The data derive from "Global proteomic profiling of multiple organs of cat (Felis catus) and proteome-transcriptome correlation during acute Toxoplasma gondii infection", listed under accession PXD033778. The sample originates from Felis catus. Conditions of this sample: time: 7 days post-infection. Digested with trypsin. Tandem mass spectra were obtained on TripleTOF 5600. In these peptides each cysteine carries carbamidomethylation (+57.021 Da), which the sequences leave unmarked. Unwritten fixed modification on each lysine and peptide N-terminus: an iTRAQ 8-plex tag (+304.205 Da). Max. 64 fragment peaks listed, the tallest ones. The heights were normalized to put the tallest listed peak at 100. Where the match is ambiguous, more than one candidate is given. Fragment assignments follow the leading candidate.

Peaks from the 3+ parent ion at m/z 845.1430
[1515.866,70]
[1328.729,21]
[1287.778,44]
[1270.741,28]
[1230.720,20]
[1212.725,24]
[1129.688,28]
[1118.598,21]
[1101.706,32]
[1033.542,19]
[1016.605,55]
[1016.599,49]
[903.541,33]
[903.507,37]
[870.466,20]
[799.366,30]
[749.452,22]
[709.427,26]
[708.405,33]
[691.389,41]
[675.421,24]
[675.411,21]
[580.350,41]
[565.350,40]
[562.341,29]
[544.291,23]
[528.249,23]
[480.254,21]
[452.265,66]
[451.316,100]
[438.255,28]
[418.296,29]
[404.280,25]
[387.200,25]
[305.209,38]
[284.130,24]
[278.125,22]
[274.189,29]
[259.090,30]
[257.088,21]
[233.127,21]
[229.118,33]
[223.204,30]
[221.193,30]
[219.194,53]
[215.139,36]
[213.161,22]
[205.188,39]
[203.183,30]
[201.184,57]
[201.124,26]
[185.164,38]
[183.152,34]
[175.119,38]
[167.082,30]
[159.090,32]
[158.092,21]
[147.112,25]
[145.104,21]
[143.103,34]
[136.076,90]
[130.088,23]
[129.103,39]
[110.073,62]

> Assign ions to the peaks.
136.076 immonium Y
404.280 b(1)+
451.316 y(1)+
452.265 b(5)++
562.341 y(2)-H2O+
565.350 b(7)++
580.350 y(2)+
675.411 b(3)+
691.389 y(3)-NH3+
708.405 y(3)+
903.507 b(5)+
1016.605 b(6)+
1033.542 b(15)-NH3++
1129.688 b(7)+
1212.725 b(8)-H2O+
1230.720 b(8)+
1270.741 b(9)-NH3+
1287.778 b(9)+
1515.866 b(11)+

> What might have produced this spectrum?
VRDVELLTGLDFYQEK
P(correct): 0.99
Next best: none

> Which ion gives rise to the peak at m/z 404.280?
m/z 404.280 represents b(1)+, namely the first residue (V), charge 1+.

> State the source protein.
Ectonucleotide pyrophosphatase/phosphodiesterase family member 3 (ENPP3, A0ABI7XG65), residues 838 to 853.

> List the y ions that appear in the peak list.
y1, y2 and y3.

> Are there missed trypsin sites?
The sequence shows 1: after R2.